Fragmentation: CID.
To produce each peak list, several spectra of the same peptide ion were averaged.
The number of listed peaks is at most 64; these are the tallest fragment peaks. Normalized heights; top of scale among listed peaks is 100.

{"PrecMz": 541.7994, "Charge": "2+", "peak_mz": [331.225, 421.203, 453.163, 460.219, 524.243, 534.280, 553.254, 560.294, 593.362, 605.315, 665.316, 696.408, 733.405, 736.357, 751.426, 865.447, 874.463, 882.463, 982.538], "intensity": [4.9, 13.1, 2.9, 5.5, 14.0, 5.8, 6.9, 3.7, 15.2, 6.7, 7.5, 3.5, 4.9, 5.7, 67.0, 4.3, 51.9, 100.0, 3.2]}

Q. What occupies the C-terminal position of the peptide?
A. Residue: lysine (K).

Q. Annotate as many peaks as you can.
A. y3 331.225, int GTYV 421.203, y5 593.362, y7-H2O 733.405, y7 751.426, b8 865.447, y8 882.463

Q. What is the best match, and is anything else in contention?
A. TVMGTYVIAK, probability 99%

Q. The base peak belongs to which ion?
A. Ion y8 is the peak at m/z 882.463: the last 8 residues (MGTYVIAK), charge 1+.

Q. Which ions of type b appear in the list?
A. b8.

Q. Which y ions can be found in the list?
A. y3, y5, y7 and y8.